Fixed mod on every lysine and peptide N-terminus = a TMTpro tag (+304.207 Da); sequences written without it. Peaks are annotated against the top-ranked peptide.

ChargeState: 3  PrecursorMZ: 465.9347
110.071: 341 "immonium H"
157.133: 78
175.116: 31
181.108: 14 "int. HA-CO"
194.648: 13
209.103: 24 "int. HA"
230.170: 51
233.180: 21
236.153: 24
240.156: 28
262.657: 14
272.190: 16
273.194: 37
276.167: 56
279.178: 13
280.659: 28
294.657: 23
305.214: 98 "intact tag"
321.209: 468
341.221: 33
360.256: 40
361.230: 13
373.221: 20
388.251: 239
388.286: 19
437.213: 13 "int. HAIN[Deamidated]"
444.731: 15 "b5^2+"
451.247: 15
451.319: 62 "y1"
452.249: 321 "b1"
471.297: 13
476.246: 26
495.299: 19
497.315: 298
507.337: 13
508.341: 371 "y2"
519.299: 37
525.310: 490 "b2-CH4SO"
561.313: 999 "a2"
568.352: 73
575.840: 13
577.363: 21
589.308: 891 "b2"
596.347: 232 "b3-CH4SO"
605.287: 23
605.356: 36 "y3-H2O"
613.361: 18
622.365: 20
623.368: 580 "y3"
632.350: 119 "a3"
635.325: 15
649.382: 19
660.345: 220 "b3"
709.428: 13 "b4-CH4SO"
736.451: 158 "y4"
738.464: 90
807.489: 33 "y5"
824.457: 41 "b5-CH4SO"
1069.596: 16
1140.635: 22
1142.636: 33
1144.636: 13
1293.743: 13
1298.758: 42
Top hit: M[Oxidation]HAIN[Deamidated]GK (0.99)
Molecular formula: C48[13C]14H104N12[15N]4O17S; Precursor error: -1.0 ppm; Explained intensity: 71%; Precursor neutral mass: 1394.782 Da

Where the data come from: Derived from Mus musculus. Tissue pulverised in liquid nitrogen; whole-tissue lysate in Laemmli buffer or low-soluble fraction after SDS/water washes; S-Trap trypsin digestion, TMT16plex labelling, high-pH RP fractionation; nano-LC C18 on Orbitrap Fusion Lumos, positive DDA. Sample conditions: strain: C57BL/6J; genotype: wild type; mixed in run: ages 6, 15, 24 and 30 months. Digestion was done with trypsin. Recorded on Orbitrap Fusion Lumos.